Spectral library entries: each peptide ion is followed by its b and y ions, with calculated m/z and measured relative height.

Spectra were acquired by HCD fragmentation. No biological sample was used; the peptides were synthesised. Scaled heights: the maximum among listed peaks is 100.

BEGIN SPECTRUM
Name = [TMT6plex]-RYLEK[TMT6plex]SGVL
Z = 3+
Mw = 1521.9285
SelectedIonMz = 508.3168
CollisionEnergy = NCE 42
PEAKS
132.102=100.0 y1
193.639=73.6 b1++
231.170=35.8 y2
275.171=17.0 b2++
288.192=5.7 y3
331.713=15.1 b3++
386.271=43.4 b1
396.234=60.3 b4++
431.266=17.0 y6++
549.335=11.3 b2
569.339=39.6 y8++
574.863=17.0 b5++
618.379=62.3 b6++
646.890=94.3 b7++
662.419=13.2 b3
696.424=5.7 b8++
732.482=20.7 y5
791.461=60.3 b4
861.524=13.2 y6
974.608=7.5 y7
1137.672=15.1 y8
END SPECTRUM

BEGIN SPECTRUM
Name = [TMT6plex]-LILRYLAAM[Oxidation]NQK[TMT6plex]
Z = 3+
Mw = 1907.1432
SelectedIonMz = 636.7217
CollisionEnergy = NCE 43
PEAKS
252.671=1.0 y2++
309.692=3.0 y3++
343.254=70.0 b1
363.265=61.0 b4++
376.276=100.0 y1
383.210=1.0 y4++
444.797=13.0 b5++
456.338=76.0 b2
501.339=16.0 b6++
504.334=36.0 y2
536.858=20.0 b7++
569.422=33.0 b3
572.376=20.0 b8++
618.377=43.0 y3
645.894=2.0 b9++
702.915=2.0 b10++
725.523=3.0 b4
888.587=2.0 b5
1001.671=4.0 b6
1072.708=7.0 b7
1143.745=5.0 b8
END SPECTRUM

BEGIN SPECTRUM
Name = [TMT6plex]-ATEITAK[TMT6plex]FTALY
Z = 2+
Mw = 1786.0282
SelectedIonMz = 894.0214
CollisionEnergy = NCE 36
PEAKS
182.081=3.0 y1
295.165=9.0 y2
301.207=31.0 b1
402.255=14.0 b2
531.298=62.0 b3
587.366=48.0 b7++
644.382=36.0 b4
660.900=48.0 b8++
711.424=81.0 b9++
745.429=33.0 b5
746.942=100.0 b10++
803.484=57.0 b11++
816.466=27.0 b6
971.576=15.0 y6
1042.613=12.0 y7
1143.661=18.0 y8
1173.724=4.0 b7
1256.745=9.0 y9
1385.788=7.0 y10
1486.835=10.0 y11
END SPECTRUM

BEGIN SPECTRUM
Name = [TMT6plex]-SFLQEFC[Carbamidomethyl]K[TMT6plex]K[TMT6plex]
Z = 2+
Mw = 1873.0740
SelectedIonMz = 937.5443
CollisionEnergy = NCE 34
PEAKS
317.202=72.0 b1
376.276=77.0 y1
464.271=100.0 b2
520.820=32.0 y4++
577.355=82.0 b3
585.341=13.0 y5++
649.371=24.0 y6++
705.413=69.0 b4
705.913=17.0 y7++
733.534=57.0 y2
749.910=35.0 b8++
779.447=48.0 y8++
834.456=77.0 b5
893.564=57.0 y3
981.524=21.0 b6
1040.633=60.0 y4
1141.555=16.0 b7
1169.675=50.0 y5
1297.734=41.0 y6
1410.818=20.0 y7
1498.813=10.0 b8
1557.886=10.0 y8
END SPECTRUM

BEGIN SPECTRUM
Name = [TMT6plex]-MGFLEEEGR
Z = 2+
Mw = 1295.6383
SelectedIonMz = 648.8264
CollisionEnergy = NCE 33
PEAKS
175.119=29.0 y1
232.140=100.0 y2
361.183=30.0 y3
361.211=15.0 b1
418.232=12.0 b2
490.226=26.0 y4
565.301=24.0 b3
619.268=5.0 y5
678.385=22.0 b4
732.352=6.0 y6
807.427=26.0 b5
879.421=3.0 y7
936.470=38.0 b6
1065.512=21.0 b7
1122.534=7.0 b8
END SPECTRUM

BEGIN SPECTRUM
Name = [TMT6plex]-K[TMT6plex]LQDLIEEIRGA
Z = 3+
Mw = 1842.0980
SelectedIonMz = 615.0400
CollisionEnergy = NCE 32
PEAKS
147.076=5.0 y2
294.218=8.0 b1++
303.178=2.0 y3
350.760=10.0 b2++
414.789=17.0 b3++
416.262=53.0 y4
472.302=100.0 b4++
528.845=30.0 b5++
545.304=9.0 y5
585.387=25.0 b6++
587.428=2.0 b1
649.908=33.0 b7++
674.347=10.0 y6
714.429=61.0 b8++
770.971=4.0 b9++
787.431=9.0 y7
900.515=18.0 y8
1015.542=5.0 y9
1256.684=2.0 y11
END SPECTRUM

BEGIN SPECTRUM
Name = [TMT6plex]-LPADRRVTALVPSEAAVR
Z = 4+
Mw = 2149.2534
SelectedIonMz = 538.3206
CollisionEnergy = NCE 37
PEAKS
175.119=24.0 y1
274.187=3.0 y2
313.529=3.0 b6+++
343.254=17.0 b1
345.224=8.0 y3
365.198=48.0 y7++
380.235=9.0 b8+++
391.740=1.0 b5++
403.914=32.0 b9+++
416.262=32.0 y4
441.608=64.0 b10+++
469.790=2.0 b6++
474.631=36.0 b11+++
506.982=4.0 b12+++
508.970=7.0 y14+++
511.344=1.0 b3
535.993=4.0 b13+++
545.304=26.0 y5
569.848=6.0 b8++
579.007=7.0 b14+++
602.686=6.0 b15+++
603.343=4.0 y17+++
605.367=31.0 b9++
626.371=29.0 b4
632.336=61.0 y6
659.388=1.0 b17+++
661.909=65.0 b10++
729.389=100.0 y7
828.457=3.0 y8
868.007=2.0 b14++
941.541=1.0 y9
END SPECTRUM

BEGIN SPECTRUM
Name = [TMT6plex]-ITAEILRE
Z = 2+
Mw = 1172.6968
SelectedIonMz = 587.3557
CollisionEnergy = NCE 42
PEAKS
148.060=3.0 y1
304.162=6.0 y2
343.254=24.0 b1
417.246=6.0 y3
444.302=12.0 b2
513.829=7.0 b7++
515.339=23.0 b3
530.330=24.0 y4
644.382=100.0 b4
659.372=4.0 y5
730.409=7.0 y6
757.466=38.0 b5
831.457=24.0 y7
870.550=11.0 b6
END SPECTRUM

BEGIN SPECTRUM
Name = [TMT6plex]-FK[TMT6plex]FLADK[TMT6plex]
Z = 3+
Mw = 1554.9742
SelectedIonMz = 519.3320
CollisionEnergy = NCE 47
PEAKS
367.752=23.0 b2++
376.276=100.0 y1
377.239=32.0 b1
441.286=20.0 b3++
491.303=22.0 y2
497.828=10.0 b4++
533.347=6.0 b5++
562.340=36.0 y3
590.379=6.0 y6++
590.860=13.0 b6++
675.424=15.0 y4
734.497=4.0 b2
822.492=12.0 y5
881.565=4.0 b3
END SPECTRUM

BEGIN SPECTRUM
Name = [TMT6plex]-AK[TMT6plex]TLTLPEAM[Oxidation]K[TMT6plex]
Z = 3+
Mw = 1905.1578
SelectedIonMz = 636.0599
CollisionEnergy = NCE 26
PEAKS
329.736=1.0 b2++
376.276=4.0 y1
380.260=3.0 b3++
410.725=48.0 y5++
436.802=14.0 b4++
467.267=5.0 y6++
487.326=30.0 b5++
523.311=4.0 y2
543.868=100.0 b6++
592.394=4.0 b7++
594.348=10.0 y3
656.916=17.0 b8++
692.434=10.0 b9++
723.391=4.0 y4
765.952=3.0 b10++
803.486=1.0 y10++
820.444=44.0 y5
872.597=2.0 b4
933.528=4.0 y6
973.645=5.0 b5
1034.575=5.0 y7
1086.729=16.0 b6
END SPECTRUM

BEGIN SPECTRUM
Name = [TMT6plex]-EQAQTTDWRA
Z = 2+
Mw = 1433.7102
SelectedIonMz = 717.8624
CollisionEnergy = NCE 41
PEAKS
246.156=5.0 y2
359.213=26.0 b1
432.235=100.0 y3
487.271=33.0 b2
558.308=19.0 b3
686.367=18.0 b4
787.415=9.0 b5
877.416=7.0 y7
888.462=5.0 b6
948.453=5.0 y8
1003.489=42.0 b7
1076.512=7.0 y9
END SPECTRUM

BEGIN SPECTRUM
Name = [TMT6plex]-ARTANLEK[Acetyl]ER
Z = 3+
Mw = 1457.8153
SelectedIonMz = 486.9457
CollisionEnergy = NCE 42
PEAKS
175.119=100.0 y1
229.158=13.0 b2++
279.682=6.0 b3++
301.207=18.0 b1
302.158=3.0 y4++
304.162=18.0 y2
372.222=14.0 b5++
428.764=9.0 b6++
474.267=48.0 y3
493.285=28.0 b7++
578.338=5.0 b8++
603.310=37.0 y4
642.859=7.0 b9++
716.394=16.0 y5
743.436=6.0 b5
830.437=11.0 y6
901.474=5.0 y7
985.563=6.0 b7
END SPECTRUM

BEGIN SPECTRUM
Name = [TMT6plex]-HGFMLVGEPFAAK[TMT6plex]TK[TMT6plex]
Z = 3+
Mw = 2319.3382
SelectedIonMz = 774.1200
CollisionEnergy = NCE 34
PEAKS
286.163=4.0 b3++
351.683=15.0 b4++
367.229=46.0 b1
376.276=56.0 y1
408.225=13.0 b5++
417.794=7.0 y3++
424.251=18.0 b2
453.313=13.0 y4++
477.323=35.0 y2
486.270=9.0 b7++
488.831=21.0 y5++
550.792=4.0 b8++
562.366=4.0 y6++
571.319=30.0 b3
610.892=100.0 y7++
672.852=27.0 b10++
675.413=9.0 y8++
702.359=45.0 b4
703.924=29.0 y9++
753.458=29.0 y10++
810.000=11.0 y11++
815.444=35.0 b5
875.521=6.0 y12++
905.618=17.0 y4
914.512=26.0 b6
922.518=4.0 b13++
971.533=13.0 b7
976.656=10.0 y5
977.565=17.0 y14++
1100.576=27.0 b8
1220.777=21.0 y7
1406.841=11.0 y9
END SPECTRUM